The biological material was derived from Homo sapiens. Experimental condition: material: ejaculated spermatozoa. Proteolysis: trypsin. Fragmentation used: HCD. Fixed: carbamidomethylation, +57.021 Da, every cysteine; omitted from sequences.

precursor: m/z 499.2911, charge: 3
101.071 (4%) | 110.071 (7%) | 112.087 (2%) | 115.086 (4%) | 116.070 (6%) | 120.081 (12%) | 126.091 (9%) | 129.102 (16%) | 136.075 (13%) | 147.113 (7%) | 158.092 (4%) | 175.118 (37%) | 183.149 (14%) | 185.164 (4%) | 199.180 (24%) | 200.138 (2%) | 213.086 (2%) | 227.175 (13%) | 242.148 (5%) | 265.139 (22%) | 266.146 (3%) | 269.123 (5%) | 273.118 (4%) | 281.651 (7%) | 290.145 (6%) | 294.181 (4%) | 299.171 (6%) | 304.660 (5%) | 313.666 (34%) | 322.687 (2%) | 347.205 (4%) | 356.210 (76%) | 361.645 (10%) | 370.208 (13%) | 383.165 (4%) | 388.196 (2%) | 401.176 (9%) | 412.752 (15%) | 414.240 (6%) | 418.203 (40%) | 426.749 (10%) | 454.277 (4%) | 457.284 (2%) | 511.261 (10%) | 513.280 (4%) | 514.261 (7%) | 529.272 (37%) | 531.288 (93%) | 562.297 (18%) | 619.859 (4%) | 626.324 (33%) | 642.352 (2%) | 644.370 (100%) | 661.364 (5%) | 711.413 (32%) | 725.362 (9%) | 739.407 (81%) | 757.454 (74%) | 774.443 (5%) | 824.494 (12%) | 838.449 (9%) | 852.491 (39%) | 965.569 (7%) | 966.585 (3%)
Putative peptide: [Acetyl]-SKRDPIIILQDR (confidence 99%)
Mods: acetylation on the N-terminus
Molecular formula: C65H114N20O20
Theoretical neutral mass: 1494.8518 Da
Precursor error: -0.2 ppm
Matched intensity: 73%
Source protein: Pyruvate dehydrogenase E1 component subunit alpha, testis-specific form, mitochondrial (PDHA2, P29803)
Position in protein: 310-321
Protein's organism: Homo sapiens
Measured neutral mass: 1494.851 Da
Assigned peaks: 101.071 (Imm-Q) | 112.087 (Imm-R-NH3) | 158.092 (y1-NH3) | 175.118 (y1) | 199.180 (int II-CO) | 213.086 (int DP) | 227.175 (int II) | 242.148 (int LQ) | 265.139 (b4++) | 266.146 (y4++) | 273.118 (y2-NH3) | 290.145 (y2) | 304.660 (b5-H2O++) | 313.666 (b5++) | 322.687 (y5++) | 370.208 (b6++) | 401.176 (y3-NH3) | 418.203 (y3) | 426.749 (b7++) | 511.261 (b4-H2O) | 513.280 (y4-H2O) | 514.261 (y4-NH3) | 529.272 (b4) | 531.288 (y4) | 619.859 (y10++) | 626.324 (b5) | 644.370 (y5) | 711.413 (a6) | 739.407 (b6) | 757.454 (y6) | 824.494 (a7) | 852.491 (b7) | 965.569 (b8)